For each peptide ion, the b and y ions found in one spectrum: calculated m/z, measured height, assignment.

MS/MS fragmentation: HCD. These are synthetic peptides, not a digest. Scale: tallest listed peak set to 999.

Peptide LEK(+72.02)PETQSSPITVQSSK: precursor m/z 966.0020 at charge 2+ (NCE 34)
m/z 234.145 rel_int 198 ann y2
m/z 243.134 rel_int 271 ann b2
m/z 321.177 rel_int 290 ann y3
m/z 443.250 rel_int 999 ann b3
m/z 449.235 rel_int 490 ann y4
m/z 548.304 rel_int 186 ann y5
m/z 649.352 rel_int 499 ann y6
m/z 859.488 rel_int 657 ann y8
m/z 946.520 rel_int 211 ann y9
m/z 1033.552 rel_int 483 ann y10
m/z 1262.659 rel_int 228 ann y12
m/z 1488.754 rel_int 252 ann y14

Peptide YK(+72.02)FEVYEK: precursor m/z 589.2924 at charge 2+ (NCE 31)
m/z 147.113 rel_int 479 ann y1
m/z 276.155 rel_int 249 ann y2
m/z 334.169 rel_int 14 ann y5^2+
m/z 364.187 rel_int 500 ann b2
m/z 439.219 rel_int 452 ann y3
m/z 507.761 rel_int 111 ann y7^2+
m/z 511.255 rel_int 124 ann b3
m/z 538.287 rel_int 287 ann y4
m/z 640.298 rel_int 146 ann b4
m/z 667.330 rel_int 184 ann y5
m/z 739.366 rel_int 48 ann b5
m/z 814.398 rel_int 999 ann y6
m/z 902.429 rel_int 13 ann b6
m/z 1014.514 rel_int 174 ann y7
m/z 1031.472 rel_int 4 ann b7

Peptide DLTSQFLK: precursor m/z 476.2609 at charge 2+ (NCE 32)
m/z 147.113 rel_int 297 ann y1
m/z 229.118 rel_int 370 ann b2
m/z 260.197 rel_int 162 ann y2
m/z 268.166 rel_int 1 ann y4^2+
m/z 311.682 rel_int 5 ann y5^2+
m/z 330.166 rel_int 61 ann b3
m/z 362.205 rel_int 36 ann y6^2+
m/z 407.265 rel_int 185 ann y3
m/z 535.324 rel_int 82 ann y4
m/z 545.257 rel_int 1 ann b5
m/z 622.356 rel_int 408 ann y5
m/z 692.325 rel_int 9 ann b6
m/z 723.404 rel_int 999 ann y6
m/z 805.409 rel_int 10 ann b7
m/z 836.488 rel_int 8 ann y7

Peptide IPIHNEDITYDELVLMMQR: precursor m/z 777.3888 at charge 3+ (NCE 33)
m/z 175.119 rel_int 653 ann y1
m/z 211.144 rel_int 145 ann b2
m/z 231.147 rel_int 64 ann b4^2+
m/z 303.178 rel_int 180 ann y2
m/z 410.203 rel_int 84 ann b7^2+
m/z 434.218 rel_int 342 ann y3
m/z 461.287 rel_int 79 ann b4
m/z 517.269 rel_int 103 ann b9^2+
m/z 565.258 rel_int 653 ann y4
m/z 656.314 rel_int 302 ann b11^2+
m/z 678.343 rel_int 999 ann y5
m/z 720.836 rel_int 137 ann b12^2+
m/z 777.411 rel_int 999 ann y6
m/z 819.400 rel_int 345 ann b7
m/z 890.495 rel_int 259 ann y7
m/z 932.484 rel_int 440 ann b8
m/z 1019.538 rel_int 108 ann y8
m/z 1033.531 rel_int 172 ann b9
m/z 1134.565 rel_int 183 ann y9
m/z 1196.595 rel_int 121 ann b10
m/z 1311.622 rel_int 179 ann b11
m/z 1440.664 rel_int 227 ann b12

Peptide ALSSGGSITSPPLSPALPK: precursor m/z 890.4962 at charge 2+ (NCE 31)
m/z 147.113 rel_int 164 ann y1
m/z 185.128 rel_int 69 ann b2
m/z 244.166 rel_int 999 ann y2
m/z 272.160 rel_int 56 ann b3
m/z 357.250 rel_int 205 ann y3
m/z 416.214 rel_int 9 ann b5
m/z 460.284 rel_int 21 ann y9^2+
m/z 473.235 rel_int 26 ann b6
m/z 525.340 rel_int 184 ann y5
m/z 560.267 rel_int 63 ann b7
m/z 612.372 rel_int 52 ann y6
m/z 673.352 rel_int 47 ann b8
m/z 711.404 rel_int 11 ann y15^2+
m/z 725.456 rel_int 2 ann y7
m/z 774.399 rel_int 7 ann b9
m/z 822.508 rel_int 16 ann y8
m/z 861.431 rel_int 30 ann b10
m/z 919.561 rel_int 421 ann y9
m/z 958.484 rel_int 2 ann b11
m/z 1006.593 rel_int 108 ann y10
m/z 1055.537 rel_int 78 ann b12
m/z 1107.641 rel_int 137 ann y11
m/z 1168.621 rel_int 36 ann b13
m/z 1220.725 rel_int 35 ann y12
m/z 1307.757 rel_int 22 ann y13
m/z 1352.706 rel_int 6 ann b15
m/z 1364.778 rel_int 37 ann y14
m/z 1421.800 rel_int 12 ann y15
m/z 1423.743 rel_int 1 ann b16
m/z 1595.864 rel_int 9 ann y17

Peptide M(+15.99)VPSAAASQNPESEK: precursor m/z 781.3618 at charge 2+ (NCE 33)
m/z 147.113 rel_int 176 ann y1
m/z 247.111 rel_int 234 ann b2
m/z 276.155 rel_int 48 ann y2
m/z 363.187 rel_int 68 ann y3
m/z 589.283 rel_int 465 ann y5
m/z 658.310 rel_int 388 ann y13^2+
m/z 703.326 rel_int 165 ann y6
m/z 831.384 rel_int 70 ann y7
m/z 918.416 rel_int 368 ann y8
m/z 989.453 rel_int 348 ann y9
m/z 1060.491 rel_int 331 ann y10
m/z 1131.528 rel_int 249 ann y11
m/z 1218.560 rel_int 179 ann y12
m/z 1315.612 rel_int 999 ann y13

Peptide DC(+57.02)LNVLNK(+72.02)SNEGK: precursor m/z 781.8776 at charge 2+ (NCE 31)
m/z 147.113 rel_int 303 ann y1
m/z 204.134 rel_int 246 ann y2
m/z 333.177 rel_int 236 ann y3
m/z 389.149 rel_int 33 ann b3
m/z 447.220 rel_int 229 ann y4
m/z 481.251 rel_int 85 ann y8^2+
m/z 534.252 rel_int 441 ann y5
m/z 587.807 rel_int 147 ann y10^2+
m/z 602.260 rel_int 58 ann b5
m/z 615.793 rel_int 71 ann b10^2+
m/z 734.368 rel_int 461 ann y6
m/z 848.411 rel_int 559 ann y7
m/z 961.495 rel_int 999 ann y8
m/z 1029.503 rel_int 106 ann b8
m/z 1060.563 rel_int 314 ann y9
m/z 1116.535 rel_int 5 ann b9
m/z 1174.606 rel_int 358 ann y10
m/z 1287.690 rel_int 58 ann y11

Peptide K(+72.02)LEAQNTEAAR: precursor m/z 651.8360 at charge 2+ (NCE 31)
m/z 175.119 rel_int 513 ann y1
m/z 246.156 rel_int 47 ann y2
m/z 314.207 rel_int 209 ann b2
m/z 317.193 rel_int 59 ann y3
m/z 429.222 rel_int 12 ann b7^2+
m/z 443.250 rel_int 175 ann b3
m/z 446.236 rel_int 27 ann y4
m/z 514.287 rel_int 42 ann b4
m/z 529.262 rel_int 23 ann b9^2+
m/z 547.283 rel_int 36 ann y5
m/z 551.778 rel_int 48 ann y10^2+
m/z 661.326 rel_int 51 ann y6
m/z 789.385 rel_int 999 ann y7
m/z 857.436 rel_int 3 ann b7
m/z 860.422 rel_int 158 ann y8
m/z 986.479 rel_int 1 ann b8
m/z 989.465 rel_int 340 ann y9
m/z 1057.516 rel_int 4 ann b9
m/z 1102.549 rel_int 185 ann y10